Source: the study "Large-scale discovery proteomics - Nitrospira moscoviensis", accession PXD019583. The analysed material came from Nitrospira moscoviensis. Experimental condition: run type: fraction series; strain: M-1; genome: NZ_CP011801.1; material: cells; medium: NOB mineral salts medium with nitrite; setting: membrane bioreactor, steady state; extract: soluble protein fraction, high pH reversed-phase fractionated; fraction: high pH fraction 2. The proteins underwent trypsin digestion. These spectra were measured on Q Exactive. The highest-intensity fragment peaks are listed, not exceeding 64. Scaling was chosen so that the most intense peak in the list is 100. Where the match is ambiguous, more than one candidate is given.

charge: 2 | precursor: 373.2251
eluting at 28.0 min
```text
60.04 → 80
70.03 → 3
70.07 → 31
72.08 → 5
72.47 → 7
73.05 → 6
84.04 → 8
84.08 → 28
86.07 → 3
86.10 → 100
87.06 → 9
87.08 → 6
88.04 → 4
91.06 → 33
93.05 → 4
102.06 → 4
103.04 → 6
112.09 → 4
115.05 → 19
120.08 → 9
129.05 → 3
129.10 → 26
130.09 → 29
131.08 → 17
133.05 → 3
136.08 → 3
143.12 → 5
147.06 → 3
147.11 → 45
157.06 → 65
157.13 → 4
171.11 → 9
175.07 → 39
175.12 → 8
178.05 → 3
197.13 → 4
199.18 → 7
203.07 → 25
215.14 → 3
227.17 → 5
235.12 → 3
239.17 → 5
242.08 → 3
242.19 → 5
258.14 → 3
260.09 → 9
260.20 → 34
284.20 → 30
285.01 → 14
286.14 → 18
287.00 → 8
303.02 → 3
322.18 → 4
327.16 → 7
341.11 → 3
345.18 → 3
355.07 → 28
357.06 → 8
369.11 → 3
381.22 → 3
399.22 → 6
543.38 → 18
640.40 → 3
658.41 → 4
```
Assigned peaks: 147.11 = y1 | 260.20 = y2 | 543.38 = y5 | 658.41 = y6 | 203.07 = b2 | 260.09 = b3 | 129.10 = y1-H2O | 130.09 = y1-NH3 | 242.19 = y2-H2O | 640.40 = y6-H2O | 242.08 = b3-H2O | 60.04 = a1 | 175.07 = a2 | 143.12 = int GL-CO | 171.11 = int GL | 199.18 = int LL-CO | 227.17 = int LL | 284.20 = int GLL | 286.14 = int DGL | 399.22 = int DGLL | 84.08 = K-NH3 immonium | 86.10 = L/I immonium | 88.04 = D immonium
Best match: SDGLLLK
Posterior probability: 99%
PTMs: none
Elemental formula: C33H60N8O11
Monoisotopic mass: 744.4382 Da
Precursor error: -3.4 ppm
Explained intensity: 59%
Bond coverage: 5 of 6
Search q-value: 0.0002
Protein match: Uncharacterized protein (NITMOv2_1154, A0A0K2G9G9)
Neutral mass: 744.436 Da
Order not fixed by the main ion series: none